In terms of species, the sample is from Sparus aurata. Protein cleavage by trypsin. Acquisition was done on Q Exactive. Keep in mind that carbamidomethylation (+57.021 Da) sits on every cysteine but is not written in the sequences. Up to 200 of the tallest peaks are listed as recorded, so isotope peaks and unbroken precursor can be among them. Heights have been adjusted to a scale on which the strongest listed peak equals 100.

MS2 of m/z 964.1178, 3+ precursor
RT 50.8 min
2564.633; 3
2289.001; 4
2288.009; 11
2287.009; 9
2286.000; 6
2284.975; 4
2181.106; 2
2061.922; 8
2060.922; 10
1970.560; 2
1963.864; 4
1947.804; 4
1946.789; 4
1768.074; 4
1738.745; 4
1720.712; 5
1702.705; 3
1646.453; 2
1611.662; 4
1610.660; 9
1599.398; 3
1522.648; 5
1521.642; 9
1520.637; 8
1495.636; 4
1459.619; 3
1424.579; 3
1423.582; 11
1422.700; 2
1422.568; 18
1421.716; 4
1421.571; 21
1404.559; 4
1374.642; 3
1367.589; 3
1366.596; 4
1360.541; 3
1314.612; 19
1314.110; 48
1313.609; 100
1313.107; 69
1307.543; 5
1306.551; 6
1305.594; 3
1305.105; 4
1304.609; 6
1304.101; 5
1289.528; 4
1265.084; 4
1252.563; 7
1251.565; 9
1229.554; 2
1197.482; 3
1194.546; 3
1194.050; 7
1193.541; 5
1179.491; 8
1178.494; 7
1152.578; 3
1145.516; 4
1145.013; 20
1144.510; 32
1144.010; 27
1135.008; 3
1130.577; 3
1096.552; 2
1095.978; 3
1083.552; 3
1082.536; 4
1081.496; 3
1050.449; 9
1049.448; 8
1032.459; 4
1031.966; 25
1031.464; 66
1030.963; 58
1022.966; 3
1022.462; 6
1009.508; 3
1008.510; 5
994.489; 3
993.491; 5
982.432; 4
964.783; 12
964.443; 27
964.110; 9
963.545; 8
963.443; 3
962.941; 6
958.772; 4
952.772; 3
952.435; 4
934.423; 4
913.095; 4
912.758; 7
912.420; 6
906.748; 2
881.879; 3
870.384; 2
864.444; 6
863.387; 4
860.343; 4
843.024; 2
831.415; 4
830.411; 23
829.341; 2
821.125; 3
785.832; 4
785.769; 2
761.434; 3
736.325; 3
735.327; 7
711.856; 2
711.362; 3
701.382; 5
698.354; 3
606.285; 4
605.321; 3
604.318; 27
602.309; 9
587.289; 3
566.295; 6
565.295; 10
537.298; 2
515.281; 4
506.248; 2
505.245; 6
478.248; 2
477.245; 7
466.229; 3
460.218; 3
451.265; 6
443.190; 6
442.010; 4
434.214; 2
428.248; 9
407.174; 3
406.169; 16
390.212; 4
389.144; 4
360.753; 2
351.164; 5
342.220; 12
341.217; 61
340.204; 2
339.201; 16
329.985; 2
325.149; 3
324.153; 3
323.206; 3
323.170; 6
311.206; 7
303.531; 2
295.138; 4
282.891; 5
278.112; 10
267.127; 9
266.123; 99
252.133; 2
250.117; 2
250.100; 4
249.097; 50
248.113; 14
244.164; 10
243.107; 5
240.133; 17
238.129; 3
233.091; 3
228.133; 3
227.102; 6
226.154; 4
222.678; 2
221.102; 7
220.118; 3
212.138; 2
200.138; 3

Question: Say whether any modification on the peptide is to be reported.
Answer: No, nothing to report.

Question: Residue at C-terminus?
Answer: Lysine, i.e. K.

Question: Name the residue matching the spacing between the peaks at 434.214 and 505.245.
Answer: The observed gap, 71.031, agrees with the residue mass of alanine (A), 71.037.

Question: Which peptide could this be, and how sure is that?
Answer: {"HQPAAVPEPPQKDEDEEEYVSSSPPK": "99%"}

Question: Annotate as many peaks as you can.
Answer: y2-H2O (226.15), internal PE (227.10), a2 (238.13), internal PAA (240.13), y2 (244.16), b2-H2O (248.11), b2-NH3 (249.10), b2-NH3 iso1 (250.10), b2 (266.12), b2 iso1 (267.13), internal PPQ (323.17), y3-H2O (323.21), internal PEP (324.15), internal PAAV (339.20), internal PAAV iso1 (340.20), y3 (341.22), y3 iso1 (342.22), y4 (428.25), b4 (434.21), internal PPQK (451.27), b5 (505.25), b5 iso1 (506.25), y5 (515.28), internal PAAVPE (565.30), internal PAAVPE iso1 (566.30), b6-NH3 (587.29), y6 (602.31), b6 (604.32), b6 iso1 (605.32), b13++ (698.35), b8 (830.41), b8 iso1 (831.42), y8 (864.44), precursor+++ (964.11), precursor+++ iso1 (964.44), precursor+++ iso2 (964.78), y17++ (982.43), y9 (993.49), y9 iso1 (994.49), y18++ (1030.96), y18++ iso1 (1031.46), y18++ iso2 (1031.97), y18++ iso3 (1032.46), y20-H2O++ (1135.01), y20++ (1144.01), y20++ iso1 (1144.51), y20++ iso2 (1145.01), y20++ iso3 (1145.52), b11 (1152.58), y21++ (1193.54), y21++ iso1 (1194.05), y21++ iso2 (1194.55), y11 (1251.57), y11 iso1 (1252.56), y24-H2O++ (1304.10), y24-H2O++ iso1 (1304.61), y24-H2O++ iso2 (1305.11), y24++ (1313.11), y24++ iso1 (1313.61), y24++ iso2 (1314.11), y24++ iso3 (1314.61), y12 (1366.60), y12 iso1 (1367.59), y13 (1495.64), y14 (1610.66), y14 iso1 (1611.66), y15 (1738.75), y17 (1963.86), y18 (2060.92), y18 iso1 (2061.92)

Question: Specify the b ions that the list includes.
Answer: b2, b4, b5, b6, b8, b11 and b13.

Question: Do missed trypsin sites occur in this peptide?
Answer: 1, after K12.

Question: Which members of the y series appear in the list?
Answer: y2, y3, y4, y5, y6, y8, y9, y11, y12, y13, y14, y15, y17, y18, y20, y21 and y24.